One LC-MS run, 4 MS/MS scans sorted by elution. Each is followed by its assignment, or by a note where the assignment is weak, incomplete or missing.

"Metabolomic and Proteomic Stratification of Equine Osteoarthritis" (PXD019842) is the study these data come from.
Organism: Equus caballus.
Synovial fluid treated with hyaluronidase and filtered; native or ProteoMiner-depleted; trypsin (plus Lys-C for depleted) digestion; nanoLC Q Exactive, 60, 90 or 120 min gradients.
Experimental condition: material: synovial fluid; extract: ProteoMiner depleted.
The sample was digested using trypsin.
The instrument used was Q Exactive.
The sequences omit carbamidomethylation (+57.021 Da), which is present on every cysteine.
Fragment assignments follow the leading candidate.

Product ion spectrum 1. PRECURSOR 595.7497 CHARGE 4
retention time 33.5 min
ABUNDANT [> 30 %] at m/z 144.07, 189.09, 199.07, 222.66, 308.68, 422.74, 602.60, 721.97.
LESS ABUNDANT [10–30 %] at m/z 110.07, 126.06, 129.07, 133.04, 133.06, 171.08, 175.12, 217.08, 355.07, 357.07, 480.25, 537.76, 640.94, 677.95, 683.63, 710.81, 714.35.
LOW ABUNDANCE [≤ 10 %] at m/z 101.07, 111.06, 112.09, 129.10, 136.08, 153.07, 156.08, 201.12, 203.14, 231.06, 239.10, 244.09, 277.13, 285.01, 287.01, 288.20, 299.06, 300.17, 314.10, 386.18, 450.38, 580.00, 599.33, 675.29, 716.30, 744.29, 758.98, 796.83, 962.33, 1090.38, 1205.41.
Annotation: 175.12: y1 +R, 288.20: y2 +I, 222.66: y3++ +R, 308.68: y5++ +GD, 422.74: y7++ +ID, 480.25: y8++ +D, 537.76: y9++ +D, 675.29: y11++ +CD, 710.81: y12++ +A, 796.83: y14++ +GD, 602.60: y16+++ +GR, 640.94: y17+++ +D, 683.63: y18+++ +Q, 721.97: y19+++ +D, 217.08: b2 +DT, 599.33: y5-NH3, 300.17: y5-NH3++, 714.35: y6-NH3, 199.07: b2-H2O, 314.10: b3-H2O, 189.09: a2, 231.06: internal DD, 244.09: internal DQ, 386.18: internal DGRG, 101.07: Imm-Q, 112.09: Imm-R-NH3, 133.04: Imm-C(cam)
Possible identities:
1) DTDQDGRGDACDDDIDGDRIR | 99%
Elemental formula: C89H142N32O43S | Theoretical neutral mass: 2378.9629 Da | Explained intensity: 64% | Protein: Cartilage oligomeric matrix protein (COMP, F6U3D3) | Location: 365-385 | Observed mass: 2378.970 Da

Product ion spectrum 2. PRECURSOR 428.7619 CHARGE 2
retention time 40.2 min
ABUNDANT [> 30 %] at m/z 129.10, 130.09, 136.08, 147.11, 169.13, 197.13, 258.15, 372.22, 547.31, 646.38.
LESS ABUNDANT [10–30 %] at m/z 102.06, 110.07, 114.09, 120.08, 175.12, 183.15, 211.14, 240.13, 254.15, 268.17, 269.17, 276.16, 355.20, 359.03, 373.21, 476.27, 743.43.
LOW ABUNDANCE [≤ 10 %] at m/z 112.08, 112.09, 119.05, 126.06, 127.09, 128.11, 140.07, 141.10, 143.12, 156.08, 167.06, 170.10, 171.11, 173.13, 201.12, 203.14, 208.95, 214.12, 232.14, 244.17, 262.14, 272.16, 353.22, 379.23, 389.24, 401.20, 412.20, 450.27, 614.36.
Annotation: 147.11: y1 +K, 276.16: y2 +E, 389.24: y3 +L, 476.27: y4 +S, 547.31: y5 +A, 646.38: y6 +V, 743.43: y7 +P, 372.22: y7++, 211.14: b2 +LP, 129.10: y1-H2O, 130.09: y1-NH3, 258.15: y2-H2O, 450.27: b5-H2O, 183.15: a2, 254.15: internal ASL-H2O, 268.17: internal PVA, 272.16: internal ASL, 355.20: internal PVAS, 401.20: internal ASLE, 102.06: Imm-E
Possible identities:
1) LPVASLEK | 99%
Elemental formula: C39H69N9O12 | Theoretical neutral mass: 855.5066 Da | Explained intensity: 53% | Protein: Complement C1s subcomponent (C1S, A0A9L0SXE9) | Location: 608-615 | Observed mass: 855.509 Da

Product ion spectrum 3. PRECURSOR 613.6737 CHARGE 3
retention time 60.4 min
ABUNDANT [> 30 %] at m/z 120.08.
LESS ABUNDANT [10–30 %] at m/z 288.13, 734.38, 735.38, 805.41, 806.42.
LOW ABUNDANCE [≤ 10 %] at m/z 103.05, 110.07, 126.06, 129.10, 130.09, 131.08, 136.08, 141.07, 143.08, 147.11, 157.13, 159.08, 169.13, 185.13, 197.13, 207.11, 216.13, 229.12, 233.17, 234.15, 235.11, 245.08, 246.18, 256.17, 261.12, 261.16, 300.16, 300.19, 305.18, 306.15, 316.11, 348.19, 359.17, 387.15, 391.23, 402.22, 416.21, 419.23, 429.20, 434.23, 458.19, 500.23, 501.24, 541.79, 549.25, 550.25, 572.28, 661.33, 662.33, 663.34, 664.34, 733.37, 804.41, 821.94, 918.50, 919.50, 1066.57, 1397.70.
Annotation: 147.11: y1 +K, 246.18: y2 +V, 821.94: y14++, 197.13: b2 +VP, 391.23: b4 +PP, 129.10: y1-H2O, 130.09: y1-NH3, 918.50: y8-H2O, 169.13: a2, 120.08: Imm-F
Possible identities:
1) VPPPRDLQFVEVTDVK | 90%
Elemental formula: C84H135N21O25 | Theoretical neutral mass: 1837.9938 Da | Explained intensity: 36% | Protein: Fibronectin (FN1, Q28377) | Location: 907-922 | Observed mass: 1837.999 Da

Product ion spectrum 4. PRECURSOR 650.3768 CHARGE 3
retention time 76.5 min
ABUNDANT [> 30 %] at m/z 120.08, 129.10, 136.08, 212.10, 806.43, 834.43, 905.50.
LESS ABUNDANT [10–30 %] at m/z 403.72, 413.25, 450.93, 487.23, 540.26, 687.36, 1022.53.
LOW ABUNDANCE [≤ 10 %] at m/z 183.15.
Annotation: 806.43: b6, 403.72: b6++, 905.50: b7 +V, 129.10: y1-H2O, 136.08: Imm-Y
Possible identities:
1) KNYRIMVSIVMGIPTVK | 60%
Observed mass: 1948.109 Da